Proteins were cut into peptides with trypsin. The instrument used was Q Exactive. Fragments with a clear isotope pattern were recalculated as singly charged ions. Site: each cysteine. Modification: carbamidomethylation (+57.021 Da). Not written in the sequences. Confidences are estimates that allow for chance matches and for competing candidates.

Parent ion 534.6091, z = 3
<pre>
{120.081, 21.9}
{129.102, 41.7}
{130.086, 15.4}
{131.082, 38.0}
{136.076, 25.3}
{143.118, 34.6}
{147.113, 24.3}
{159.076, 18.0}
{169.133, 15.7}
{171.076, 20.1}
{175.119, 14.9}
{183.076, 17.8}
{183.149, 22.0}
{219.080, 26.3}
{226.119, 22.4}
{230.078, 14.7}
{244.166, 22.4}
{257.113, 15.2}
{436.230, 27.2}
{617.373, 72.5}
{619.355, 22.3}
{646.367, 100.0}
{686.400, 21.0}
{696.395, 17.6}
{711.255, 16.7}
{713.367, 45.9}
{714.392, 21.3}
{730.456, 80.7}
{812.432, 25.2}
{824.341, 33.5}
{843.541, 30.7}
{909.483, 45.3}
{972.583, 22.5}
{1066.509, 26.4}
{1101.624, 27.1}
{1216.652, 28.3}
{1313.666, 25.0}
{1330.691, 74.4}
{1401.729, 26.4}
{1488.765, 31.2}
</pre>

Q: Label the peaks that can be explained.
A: y6 at 730.456, y11 at 1330.691, y5 at 617.373, y1-18 at 129.102, y13 at 1488.765, y7 at 843.541, y10 at 1216.652, y9 at 1101.624, y12 at 1401.729, y11-17 at 1313.666, y1 at 147.113, y8 at 972.583, b2-18 at 183.076, y1-17 at 130.086

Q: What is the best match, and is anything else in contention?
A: (ac)-ASANDEEILSNLRK [99%]